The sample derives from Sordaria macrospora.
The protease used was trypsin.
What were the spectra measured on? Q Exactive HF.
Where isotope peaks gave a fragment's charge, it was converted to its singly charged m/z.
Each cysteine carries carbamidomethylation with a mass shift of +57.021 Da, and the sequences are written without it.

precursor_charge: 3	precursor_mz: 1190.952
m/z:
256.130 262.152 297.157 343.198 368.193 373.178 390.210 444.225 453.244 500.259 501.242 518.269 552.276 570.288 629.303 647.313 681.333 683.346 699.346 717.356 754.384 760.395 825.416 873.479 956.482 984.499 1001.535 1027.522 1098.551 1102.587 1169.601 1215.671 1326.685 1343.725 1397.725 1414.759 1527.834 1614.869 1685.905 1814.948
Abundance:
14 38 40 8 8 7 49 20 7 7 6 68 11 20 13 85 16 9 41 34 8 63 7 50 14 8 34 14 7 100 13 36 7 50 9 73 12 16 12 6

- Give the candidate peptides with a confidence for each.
  TTAPAQFPAAAAASSAVGSVEASLAQITQLLEQQSR, 99%

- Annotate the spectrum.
  1102.587	y9
647.313	y5
1414.759	y12
518.269	y4
760.395	y6
1343.725	y11
873.479	y7
390.210	y3
699.346	b7-H2O
297.157	int. PAQ
262.152	y2
1215.671	y10
1001.535	y8
717.356	b7
570.288	b6
444.225	int. PAQF
1614.869	y14
1027.522	b11
256.130	b3-H2O
956.482	b10
629.303	y5-H2O
1169.601	b13
1527.834	y13
1685.905	y15
552.276	b6-H2O
1397.725	y12-NH3
368.193	int. APAQ
984.499	y8-NH3
343.198	int. QIT
453.244	int. PAAAAA
373.178	y3-NH3
1098.551	b12
1326.685	y11-NH3
500.259	y4-H2O
1814.948	y16
501.242	y4-NH3

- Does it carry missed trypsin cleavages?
  None were missed.